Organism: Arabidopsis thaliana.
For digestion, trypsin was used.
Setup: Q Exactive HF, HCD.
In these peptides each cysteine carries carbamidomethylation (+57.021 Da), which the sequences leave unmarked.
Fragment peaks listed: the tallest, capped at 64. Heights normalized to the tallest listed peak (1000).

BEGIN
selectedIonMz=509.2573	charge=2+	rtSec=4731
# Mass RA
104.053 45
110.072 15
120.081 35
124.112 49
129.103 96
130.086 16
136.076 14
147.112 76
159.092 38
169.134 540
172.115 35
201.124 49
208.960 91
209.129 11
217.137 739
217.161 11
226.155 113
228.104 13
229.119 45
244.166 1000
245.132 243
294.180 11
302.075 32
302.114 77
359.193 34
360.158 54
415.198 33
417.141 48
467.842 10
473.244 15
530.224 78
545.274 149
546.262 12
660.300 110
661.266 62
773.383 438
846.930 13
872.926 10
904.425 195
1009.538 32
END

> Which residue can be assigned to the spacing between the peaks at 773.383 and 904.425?
A difference of 131.042 is observed; it matches methionine (M), residue mass 131.040.

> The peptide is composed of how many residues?
Length: 8 residues.

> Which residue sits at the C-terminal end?
Residue: lysine (K).

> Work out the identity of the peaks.
Imm-M at 104.053, y1-18 at 129.103, y1-17 at 130.086, y1 at 147.112, Imm-W at 159.092, internal-LD-28 at 201.124, a2 at 217.137, y2-18 at 226.155, internal-LD at 229.119, y2 at 244.166, b2 at 245.132, internal-DW at 302.114, y3 at 359.193, internal-MLD at 360.158, internal-LDW at 415.198, internal-DWD at 417.141, b4 at 473.244, internal-LDWD at 530.224, y4 at 545.274, y5 at 660.300, y6 at 773.383, y7 at 904.425

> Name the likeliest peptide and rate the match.
1) IMLDWDPK, high, 99%